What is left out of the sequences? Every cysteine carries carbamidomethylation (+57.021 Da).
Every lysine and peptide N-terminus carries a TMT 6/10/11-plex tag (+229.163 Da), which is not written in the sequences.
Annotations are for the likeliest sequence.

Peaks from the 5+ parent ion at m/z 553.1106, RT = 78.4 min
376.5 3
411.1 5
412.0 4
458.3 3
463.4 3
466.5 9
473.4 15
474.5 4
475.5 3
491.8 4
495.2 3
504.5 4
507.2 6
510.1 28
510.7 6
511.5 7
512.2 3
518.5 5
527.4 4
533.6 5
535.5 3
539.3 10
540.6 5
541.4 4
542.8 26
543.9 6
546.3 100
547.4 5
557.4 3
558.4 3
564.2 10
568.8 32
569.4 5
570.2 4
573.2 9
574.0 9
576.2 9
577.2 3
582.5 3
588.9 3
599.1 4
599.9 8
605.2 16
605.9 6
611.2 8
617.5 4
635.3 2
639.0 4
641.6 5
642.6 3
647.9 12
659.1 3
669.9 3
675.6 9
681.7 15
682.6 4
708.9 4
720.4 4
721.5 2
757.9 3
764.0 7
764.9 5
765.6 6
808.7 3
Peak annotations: 568.8 b7^2+; 510.1 y5^2+; 605.2 y11^3+; 473.4 y2; 681.7 y8^2+ or y13^3+; 647.9 y12^3+; 539.3 b3-H2O; 466.5 y4^2+; 720.4 b4; 474.5 y2 M+1; 557.4 b3; 458.3 b2; 721.5 b4 M+1
Peptide matches: {"LDVYTQWHQQSQSTKPK": 0.99}
Chemical formula: C116[13C]12H200N29[15N]3O35
Monoisotopic mass: 2760.5167 Da
Precursor mass error: -0.0 ppm
Bond coverage: 9 of 16
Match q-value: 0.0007
Protein match: Palladin (PALLD, Q8WX93)
Residues: 1323-1339
Organism: Homo sapiens
Residues whose order the peaks leave open: L1-D2, H8-Q12, T14-K15, P16-K17

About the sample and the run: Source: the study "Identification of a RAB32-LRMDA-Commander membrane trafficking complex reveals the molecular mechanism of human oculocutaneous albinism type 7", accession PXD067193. The sample was obtained from Homo sapiens. The sample: material: GFP-trap pulldown from cultured cells; treatment: GFP-trap pull-down; method: TMT 10plex, high-pH fractionated, SPS-MS3, Proteome Discoverer result file. Digestion of the proteins employed trypsin. Fragmentation = CID. Expect fragment mass errors of up to 0.5 m/z.